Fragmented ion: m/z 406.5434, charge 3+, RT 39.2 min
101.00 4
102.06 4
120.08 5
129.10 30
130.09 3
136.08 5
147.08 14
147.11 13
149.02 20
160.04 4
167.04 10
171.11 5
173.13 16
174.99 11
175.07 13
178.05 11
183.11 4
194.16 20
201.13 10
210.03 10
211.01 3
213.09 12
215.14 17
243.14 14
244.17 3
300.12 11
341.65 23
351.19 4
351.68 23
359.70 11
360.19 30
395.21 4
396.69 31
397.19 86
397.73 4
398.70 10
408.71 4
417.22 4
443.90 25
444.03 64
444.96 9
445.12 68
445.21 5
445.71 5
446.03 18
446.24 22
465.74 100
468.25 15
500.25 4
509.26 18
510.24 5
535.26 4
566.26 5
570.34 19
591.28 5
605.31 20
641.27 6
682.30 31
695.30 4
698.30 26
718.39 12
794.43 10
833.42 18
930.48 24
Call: ISSPDIHGTYK
Confidence in the match: almost certain, 99%
Mods: none
Calculated mass: 1216.6088 Da
Precursor error: -0.4 ppm
Explained intensity: 32%
Species: Homo sapiens
Precursor neutral mass: 1216.608 Da
Peptide ends: one end was not made by the enzyme
Order not shown by the fragments: I1-S2, G8-Y10
Assignments:
101.00 4 ?
102.06 4 ?
120.08 5 ?
129.10 30 y1-H2O
130.09 3 y1-NH3
136.08 5 immonium Y
147.08 14 y2-NH3++
147.11 13 y1
149.02 20 ?
160.04 4 ?
167.04 10 ?
171.11 5 ?
173.13 16 a2
174.99 11 ?
175.07 13 ?
178.05 11 ?
183.11 4 b2-H2O
194.16 20 ?
201.13 10 b2
210.03 10 ?
211.01 3 ?
213.09 12 ?
215.14 17 ?
243.14 14 ?
244.17 3 ?
300.12 11 int(SPD)
341.65 23 ?
351.19 4 y6-NH3++
351.68 23 ?
359.70 11 y6++
360.19 30 ?
395.21 4 ?
396.69 31 ?
397.19 86 ?
397.73 4 ?
398.70 10 ?
408.71 4 ?
417.22 4 y7++
443.90 25 ?
444.03 64 ?
444.96 9 ?
445.12 68 ?
445.21 5 ?
445.71 5 ?
446.03 18 ?
446.24 22 ?
465.74 100 y8++
468.25 15 y4
500.25 4 y9-H2O++
509.26 18 y9++
510.24 5 ?
535.26 4 ?
566.26 5 ?
570.34 19 ?
591.28 5 ?
605.31 20 y5
641.27 6 ?
682.30 31 ?
695.30 4 ?
698.30 26 ?
718.39 12 y6
794.43 10 ?
833.42 18 y7
930.48 24 y8

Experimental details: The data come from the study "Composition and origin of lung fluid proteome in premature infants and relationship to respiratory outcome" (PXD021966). Species: Homo sapiens. Experimental condition: material: tracheal aspirate; clinical group: intubated premature infant with lung injury. Peptides were generated by digestion with trypsin. Acquisition: HCD on Q Exactive.